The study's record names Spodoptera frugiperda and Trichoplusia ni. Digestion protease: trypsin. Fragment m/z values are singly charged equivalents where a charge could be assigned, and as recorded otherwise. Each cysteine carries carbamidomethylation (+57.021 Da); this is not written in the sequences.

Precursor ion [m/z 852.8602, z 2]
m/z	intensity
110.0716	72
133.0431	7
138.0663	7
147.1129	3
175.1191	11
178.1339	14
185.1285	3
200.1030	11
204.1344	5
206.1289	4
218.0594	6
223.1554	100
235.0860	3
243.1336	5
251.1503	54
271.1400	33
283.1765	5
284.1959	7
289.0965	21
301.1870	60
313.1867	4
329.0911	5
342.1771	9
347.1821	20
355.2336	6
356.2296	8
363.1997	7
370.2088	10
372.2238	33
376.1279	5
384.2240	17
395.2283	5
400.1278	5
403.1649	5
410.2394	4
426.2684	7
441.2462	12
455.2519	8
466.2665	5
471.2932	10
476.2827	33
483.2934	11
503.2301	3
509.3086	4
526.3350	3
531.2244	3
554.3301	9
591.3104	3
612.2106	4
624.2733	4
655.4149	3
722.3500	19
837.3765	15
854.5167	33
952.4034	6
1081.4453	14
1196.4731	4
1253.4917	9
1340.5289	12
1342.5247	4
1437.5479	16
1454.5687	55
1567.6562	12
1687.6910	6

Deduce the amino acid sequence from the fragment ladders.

The precursor ion at m/z 852.8602 carries charge 2+, so its neutral mass is 1703.706 Da.

The y series is read from the C-terminus and starts from water plus a proton (19.018):
y1 175.1191: +156.1013 = R
y3 363.1997: +188.0806 = a gap that could be G + M, or S + T
y4 476.2827: +113.0830 = L/I
y5 591.3104: +115.0277 = D
y6 722.3500: +131.0396 = M
y7 837.3765: +115.0265 = D
y8 952.4034: +115.0269 = D
y9 1081.4453: +129.0419 = E
y10 1196.4731: +115.0278 = D
y11 1253.4917: +57.0186 = G
y12 1340.5289: +87.0372 = S
y13 1454.5687: +114.0398 = N
y14 1567.6562: +113.0875 = L/I
The gap from the last y ion to the whole peptide (MH+) is 137.06, which corresponds to H

We read the b series from the N-terminus, starting from a proton (1.007):
b2 251.1503: +250.1430 = a gap that could be H + L/I
b? 624.2733: +373.1230 = residues not identified by this step
b? 1342.5247: +718.2514 = residues not identified by this step
Whole peptide (MH+, less water) minus the last b ion: 344.18 = residues not identified by this step

Sequence with mass gaps: HLNSGDEDDMDL{188.0806}R. L is written for L/I.

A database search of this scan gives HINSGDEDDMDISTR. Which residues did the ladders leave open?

ST weighs 188.080, for the gap of 188.0806.
Whole peptide: calculated 1703.706 Da, measured 1703.706.

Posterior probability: 99%
Assigned peaks:
175.1191	y_1
363.1997	y_3
476.2827	y_4
591.3104	y_5
722.3500	y_6
837.3765	y_7
952.4034	y_8
1081.4453	y_9
1196.4731	y_10
1253.4917	y_11
1340.5289	y_12
1454.5687	y_13
1567.6562	y_14
251.1503	b_2
624.2733	b_6
1342.5247	b_12
1437.5479	y_13-NH3
347.1821	b_3-H2O
223.1554	a_2
110.0716	immonium H